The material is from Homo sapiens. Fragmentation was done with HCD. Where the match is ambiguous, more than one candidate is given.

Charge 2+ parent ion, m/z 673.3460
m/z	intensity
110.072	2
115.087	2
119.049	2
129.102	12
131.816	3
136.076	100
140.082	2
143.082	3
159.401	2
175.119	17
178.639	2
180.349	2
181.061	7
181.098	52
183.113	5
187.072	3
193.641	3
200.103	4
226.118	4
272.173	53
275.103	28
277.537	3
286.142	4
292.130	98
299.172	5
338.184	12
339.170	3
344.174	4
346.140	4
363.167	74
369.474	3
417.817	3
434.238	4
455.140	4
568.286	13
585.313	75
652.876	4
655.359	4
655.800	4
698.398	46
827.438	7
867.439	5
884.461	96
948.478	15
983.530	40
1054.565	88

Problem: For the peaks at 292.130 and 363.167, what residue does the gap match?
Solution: gap=71.037; residue=alanine (A); residue mass=71.037

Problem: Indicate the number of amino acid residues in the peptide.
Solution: The peptide has 12 residues.

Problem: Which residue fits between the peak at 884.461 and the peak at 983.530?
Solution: The peaks are 99.069 apart, matching valine (V) with residue mass 99.068.

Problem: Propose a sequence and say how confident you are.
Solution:
- YQAVGELPQANR [firm]

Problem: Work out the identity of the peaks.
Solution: imm(Y) = 136.076, b2 = 292.130, y8 = 884.461, y10 = 1054.565, y5 = 585.313, b3 = 363.167, y6 = 698.398, y9 = 983.530, b2-NH3 = 275.103, y1 = 175.119, y5-NH3 = 568.286, y7 = 827.438, QAV internal = 299.172, y8-NH3 = 867.439, PQ internal = 226.118, VGE internal = 286.142, b3-NH3 = 346.140, QA internal = 200.103, GE internal = 187.072

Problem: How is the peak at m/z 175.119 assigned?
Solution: That's y1 at m/z 175.119, in other words the last residue (R), charge 1+.

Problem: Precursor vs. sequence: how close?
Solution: Theoretical m/z 673.3466; mass error -0.9 ppm.